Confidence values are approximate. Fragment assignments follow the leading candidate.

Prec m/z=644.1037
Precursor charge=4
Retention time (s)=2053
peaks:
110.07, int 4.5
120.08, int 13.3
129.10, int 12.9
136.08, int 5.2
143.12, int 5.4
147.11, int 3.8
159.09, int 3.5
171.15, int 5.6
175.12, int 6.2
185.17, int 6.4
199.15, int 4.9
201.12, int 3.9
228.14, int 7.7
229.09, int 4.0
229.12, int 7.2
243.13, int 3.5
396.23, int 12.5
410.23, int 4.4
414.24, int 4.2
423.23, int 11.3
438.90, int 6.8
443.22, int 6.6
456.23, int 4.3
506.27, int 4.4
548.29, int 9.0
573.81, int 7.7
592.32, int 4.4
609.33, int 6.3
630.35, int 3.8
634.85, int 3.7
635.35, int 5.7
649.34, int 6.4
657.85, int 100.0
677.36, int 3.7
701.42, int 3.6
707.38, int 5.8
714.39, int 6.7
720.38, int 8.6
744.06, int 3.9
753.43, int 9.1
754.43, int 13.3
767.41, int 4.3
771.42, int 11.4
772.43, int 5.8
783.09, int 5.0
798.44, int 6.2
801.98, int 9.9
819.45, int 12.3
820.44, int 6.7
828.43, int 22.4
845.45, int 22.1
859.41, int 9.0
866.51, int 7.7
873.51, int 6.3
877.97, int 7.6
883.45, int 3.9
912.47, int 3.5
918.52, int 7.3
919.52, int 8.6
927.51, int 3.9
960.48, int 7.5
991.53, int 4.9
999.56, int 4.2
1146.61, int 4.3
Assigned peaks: 175.12: y1 +R, 548.29: y4 +EML, 609.33: y10 2+, 657.85: y11 2+ +P, 438.90: y11 3+, 714.39: y12 2+ +L, 771.42: y13 2+ +N, 828.43: y14 2+ +N, 877.97: y15 2+ +V, 927.51: y16 2+ +V, 991.53: y17 2+ +Q, 228.14: b3 +AGV, 592.32: b6 +VQH, 720.38: b7 +Q, 819.45: b8 +V, 410.23: b8 2+, 918.52: b9 +V, 1146.61: b11 +NN, 573.81: b11 2+, 630.35: b12 2+ +L, 649.34: y11-NH3 2+, 171.15: VV-CO internal, 199.15: VV internal, 201.12: DI-CO internal, 229.09: NN internal, 229.12: DI internal, 110.07: imm. H
Possible identities:
1. AGVVQHQVVNNLPLGRDIDEMLR [confident, 99%]
Chemical formula: C110H185N35O34S
Theoretical neutral mass: 2572.3544 Da
Precursor error: +12.2 ppm
Bonds covered: 11 of 22
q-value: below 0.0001
Protein: Thioredoxin peroxidase (DVU_2247, Q729V1)
Protein positions: 138-160
Order not fixed by the main ion series: A1-V3, V4-H6, L14-D19, E20-L22

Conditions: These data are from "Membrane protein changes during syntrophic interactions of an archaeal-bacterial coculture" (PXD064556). Species listed for the study: Nitratidesulfovibrio vulgaris str. Hildenborough and Methanococcus maripaludis S2. Cleavage enzyme: trypsin. Spectra were acquired by HCD fragmentation; the instrument was Orbitrap Exploris 480.